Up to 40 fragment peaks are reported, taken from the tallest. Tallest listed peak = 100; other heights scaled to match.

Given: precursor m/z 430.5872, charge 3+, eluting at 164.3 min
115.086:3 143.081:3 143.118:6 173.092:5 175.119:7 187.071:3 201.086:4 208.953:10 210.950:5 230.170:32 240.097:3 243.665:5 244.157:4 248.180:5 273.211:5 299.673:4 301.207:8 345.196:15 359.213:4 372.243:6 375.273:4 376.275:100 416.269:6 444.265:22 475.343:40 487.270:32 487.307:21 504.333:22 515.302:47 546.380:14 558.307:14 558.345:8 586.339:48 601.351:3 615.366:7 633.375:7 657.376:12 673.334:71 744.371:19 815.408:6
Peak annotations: {"376.275": "y1", "673.334": "b5", "475.343": "y2", "487.270": "b3", "230.170": "cleaved tag", "744.371": "b6", "546.380": "y3", "558.307": "b4", "301.207": "b1", "372.243": "b2", "815.408": "b7", "273.211": "a1", "143.081": "internal AA", "115.086": "internal AA-28", "187.071": "internal AD"}
Call: (tmt)-AADADAAVK(tmt), 99%
Modifications: a TMT 6/10/11-plex tag on the N-terminus and a TMT 6/10/11-plex tag on K9
Theoretical neutral mass: 1288.7393 Da
Explained intensity: 56%
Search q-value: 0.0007
Protein match: Uncharacterized protein (CHLRE_08g367250v5, A0A2K3DGY1)
Organism: Chlamydomonas reinhardtii
Neutral mass: 1288.740 Da
Order not shown by the fragments: none
Probable second peptide in the scan: (tmt)-DVAAAEQK(tmt) [z=3] - b2 444.265, y2 504.333, b3 515.302, b4 586.339, y3 633.375, b5 657.376

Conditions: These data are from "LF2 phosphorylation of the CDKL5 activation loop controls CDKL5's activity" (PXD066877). Biological source: Chlamydomonas reinhardtii. Recorded for this sample: method: TMT 6-plex, Q Exactive Plus. Digestion: trypsin. The method of fragmentation was HCD.